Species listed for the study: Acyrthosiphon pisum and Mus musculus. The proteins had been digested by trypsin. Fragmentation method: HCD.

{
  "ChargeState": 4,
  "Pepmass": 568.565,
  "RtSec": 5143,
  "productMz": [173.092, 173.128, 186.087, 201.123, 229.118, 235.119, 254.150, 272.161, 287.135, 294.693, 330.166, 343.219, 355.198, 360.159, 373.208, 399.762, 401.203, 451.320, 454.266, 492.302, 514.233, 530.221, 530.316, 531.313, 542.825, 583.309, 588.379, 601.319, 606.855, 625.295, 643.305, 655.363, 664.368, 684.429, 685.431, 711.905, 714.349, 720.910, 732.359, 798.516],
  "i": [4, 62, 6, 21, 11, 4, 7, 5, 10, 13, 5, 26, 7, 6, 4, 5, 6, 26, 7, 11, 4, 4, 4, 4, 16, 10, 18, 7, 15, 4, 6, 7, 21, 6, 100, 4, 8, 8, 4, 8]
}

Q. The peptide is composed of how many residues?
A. Length: 19 residues.

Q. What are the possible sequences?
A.
1) SIATVEMVIDGATGQLPHK(+304.21) (confidence 99%)

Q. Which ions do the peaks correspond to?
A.
ion	m/z
AT internal	173.092
a2	173.128
GQ internal	186.087
b2	201.123
VE internal	229.118
PH internal	235.119
b3-H2O	254.150
b3	272.161
TGQ internal	287.135
y2²⁺	294.693
TVE internal	330.166
y3²⁺	343.219
b4-H2O	355.198
VEM internal	360.159
b4	373.208
y4²⁺	399.762
ATVE internal	401.203
y1	451.320
b5-H2O	454.266
y6²⁺	492.302
y7²⁺	542.825
b6-H2O	583.309
y2	588.379
b6	601.319
y9²⁺	606.855
y10-H2O²⁺	655.363
y10²⁺	664.368
y3	685.431
y11-H2O²⁺	711.905
b7-H2O	714.349
y11²⁺	720.910
b7	732.359
y4	798.516

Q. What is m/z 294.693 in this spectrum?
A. Peak at m/z 294.693, assigned y2²⁺: the last 2 residues (HK), charge 2+.

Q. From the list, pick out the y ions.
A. y1, y2, y3, y4, y6, y7, y9, y10 and y11.

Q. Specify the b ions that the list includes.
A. b2, b3, b4, b6 and b7.

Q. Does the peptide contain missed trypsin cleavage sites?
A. There are none.